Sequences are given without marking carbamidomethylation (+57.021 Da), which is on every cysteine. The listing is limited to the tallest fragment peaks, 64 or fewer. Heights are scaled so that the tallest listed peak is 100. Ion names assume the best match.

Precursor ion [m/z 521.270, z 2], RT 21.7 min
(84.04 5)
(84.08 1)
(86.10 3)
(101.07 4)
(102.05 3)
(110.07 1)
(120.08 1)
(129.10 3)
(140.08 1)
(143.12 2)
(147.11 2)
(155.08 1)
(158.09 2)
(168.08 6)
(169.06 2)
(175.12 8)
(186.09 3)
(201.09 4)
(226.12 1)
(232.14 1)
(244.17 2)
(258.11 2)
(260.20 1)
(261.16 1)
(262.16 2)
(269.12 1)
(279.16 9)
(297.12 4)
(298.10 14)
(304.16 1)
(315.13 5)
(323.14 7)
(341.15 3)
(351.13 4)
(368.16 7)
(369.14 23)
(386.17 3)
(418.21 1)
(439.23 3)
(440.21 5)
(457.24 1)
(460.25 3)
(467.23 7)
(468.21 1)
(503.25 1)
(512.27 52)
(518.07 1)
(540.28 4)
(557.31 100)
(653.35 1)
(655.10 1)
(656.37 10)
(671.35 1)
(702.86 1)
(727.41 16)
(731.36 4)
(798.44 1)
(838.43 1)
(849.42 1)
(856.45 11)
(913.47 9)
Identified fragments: imm(E-H2O) at 84.04 | a1 at 101.07 | imm(E) at 102.05 | internal PG at 155.08 | a2 at 158.09 | b2-H2O at 168.08 | b2-NH3 at 169.06 | y1 at 175.12 | b2 at 186.09 | internal EA at 201.09 | internal GEA at 258.11 | y5²⁺ at 279.16 | b3-H2O at 297.12 | b3-NH3 at 298.10 | y2 at 304.16 | b3 at 315.13 | b4-H2O at 368.16 | b4-NH3 at 369.14 | b4 at 386.17 | y9²⁺ at 457.24 | y4 at 460.25 | b5-H2O at 467.23 | b5-NH3 at 468.21 | precursor-H2O²⁺ at 512.27 | y5-NH3 at 540.28 | y5 at 557.31 | y6 at 656.37 | y7 at 727.41 | y8-H2O at 838.43 | b9-H2O at 849.42 | y8 at 856.45 | y9 at 913.47
Candidate: QGEAVPGVER (99%)
Share of listed intensity explained: 84% | Bonds covered: 8 of 9 | Source protein: Uncharacterized protein (TGME49_230940, S8F2W9) | Organism: Toxoplasma gondii | Precursor neutral mass: 1040.525 Da | Stretches of unproven order: G7-V8

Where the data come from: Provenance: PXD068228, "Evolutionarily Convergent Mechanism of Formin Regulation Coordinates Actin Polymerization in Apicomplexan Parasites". Material from Toxoplasma gondii ME49 was analysed. Proteins were cut into peptides with trypsin. Acquisition instrument: Orbitrap Eclipse.